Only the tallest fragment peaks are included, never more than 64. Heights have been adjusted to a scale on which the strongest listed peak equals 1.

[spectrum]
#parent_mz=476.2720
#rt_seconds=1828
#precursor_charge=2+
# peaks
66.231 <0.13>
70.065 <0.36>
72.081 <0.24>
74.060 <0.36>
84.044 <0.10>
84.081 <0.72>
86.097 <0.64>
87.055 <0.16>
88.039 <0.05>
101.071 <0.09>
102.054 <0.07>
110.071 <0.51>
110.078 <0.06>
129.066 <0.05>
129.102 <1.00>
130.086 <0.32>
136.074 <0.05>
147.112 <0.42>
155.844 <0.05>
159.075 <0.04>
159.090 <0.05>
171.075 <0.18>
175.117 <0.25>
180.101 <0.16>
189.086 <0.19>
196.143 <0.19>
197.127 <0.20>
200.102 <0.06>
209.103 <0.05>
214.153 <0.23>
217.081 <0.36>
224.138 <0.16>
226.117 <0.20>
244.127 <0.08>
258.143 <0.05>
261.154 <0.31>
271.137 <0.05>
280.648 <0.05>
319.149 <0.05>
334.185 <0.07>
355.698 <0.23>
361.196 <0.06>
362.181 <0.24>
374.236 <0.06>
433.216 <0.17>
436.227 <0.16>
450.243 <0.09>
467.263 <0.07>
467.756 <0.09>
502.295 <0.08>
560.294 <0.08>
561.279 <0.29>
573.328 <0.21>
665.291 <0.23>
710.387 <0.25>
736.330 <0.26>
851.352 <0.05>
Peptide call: QLHAQINK
Certainty: 99%
Mods: none; Share of listed intensity explained: 62%; Cleavages seen: 6 of 7; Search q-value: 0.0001; Protein match: Guanine nucleotide-binding protein subunit beta (STE4, P18851); Taxon: Saccharomyces cerevisiae; Precursor neutral mass: 950.529 Da; Residues whose order the peaks leave open: Q1-L2
Identified fragments: 84.04 is imm(Q-NH3), 84.08 is imm(K-NH3), 86.10 is imm(L/I), 87.06 is imm(N), 101.07 is a1, 110.07 is imm(H), 129.10 is y1-H2O, 130.09 is y1-NH3, 147.11 is y1, 200.10 is internal AQ, 209.10 is internal HA, 214.15 is a2, 224.14 is b2-H2O, 244.13 is y2-NH3, 261.15 is y2, 280.65 is b5-H2O^2, 355.70 is y6^2, 361.20 is b3-H2O, 362.18 is b3-NH3, 374.24 is y3, 433.22 is b4-NH3, 450.24 is b4, 467.26 is p-H2O^2, 467.76 is p-NH3^2, 502.30 is y4, 560.29 is b5-H2O, 561.28 is b5-NH3, 573.33 is y5, 710.39 is y6
Probably mixed in: TDANDNFR [z=2] - 175.12 is y1, 217.08 is b2, 436.23 is y3, 665.29 is y5, 736.33 is y6, 851.35 is y7

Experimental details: Derived from Saccharomyces cerevisiae. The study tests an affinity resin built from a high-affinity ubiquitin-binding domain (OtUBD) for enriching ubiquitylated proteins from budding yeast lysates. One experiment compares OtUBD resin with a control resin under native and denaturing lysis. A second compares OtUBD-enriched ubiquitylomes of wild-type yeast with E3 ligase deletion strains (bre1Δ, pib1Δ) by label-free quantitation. Conditions of this sample: material: whole cell lysate, affinity pulldown eluate; medium: YPD; time: mid-exponential phase. Enzyme used for proteolysis: trypsin. Analysis was carried out on Q Exactive.